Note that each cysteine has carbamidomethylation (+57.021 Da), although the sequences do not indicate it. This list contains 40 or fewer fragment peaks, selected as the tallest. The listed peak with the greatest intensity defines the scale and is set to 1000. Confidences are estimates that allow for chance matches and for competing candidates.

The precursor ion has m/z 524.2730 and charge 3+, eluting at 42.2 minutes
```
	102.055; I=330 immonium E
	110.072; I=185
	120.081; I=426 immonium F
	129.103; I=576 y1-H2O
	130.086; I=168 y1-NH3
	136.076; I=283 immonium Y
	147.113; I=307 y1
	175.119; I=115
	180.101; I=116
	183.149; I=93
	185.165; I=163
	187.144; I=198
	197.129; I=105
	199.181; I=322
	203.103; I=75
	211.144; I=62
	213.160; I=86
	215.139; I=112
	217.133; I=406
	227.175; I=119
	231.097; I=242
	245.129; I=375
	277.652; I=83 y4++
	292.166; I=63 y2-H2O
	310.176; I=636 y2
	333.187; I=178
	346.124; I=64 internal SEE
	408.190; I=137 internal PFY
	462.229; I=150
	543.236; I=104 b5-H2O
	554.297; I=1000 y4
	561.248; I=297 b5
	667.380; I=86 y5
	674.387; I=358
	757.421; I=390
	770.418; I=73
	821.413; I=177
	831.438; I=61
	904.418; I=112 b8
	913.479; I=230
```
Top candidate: KSSEEITEIPFYK - 90%
PTMs: none | Calculated mass: 1569.7926 Da | Precursor error: +2.9 ppm | Bond coverage: 5 of 12 | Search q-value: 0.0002 | Protein match: NADH dehydrogenase (Quinone) (TPE_0918, S6A890) | Location: 91-103 | Order not fixed by the main ion series: K1-E5, I6-E8, P10-F11

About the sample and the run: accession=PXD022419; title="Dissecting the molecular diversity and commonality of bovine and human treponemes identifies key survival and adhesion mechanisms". Recorded for this sample: organism: Treponema pedis; material: cell pellet. Digestion was done with trypsin. The spectra were recorded on Q Exactive.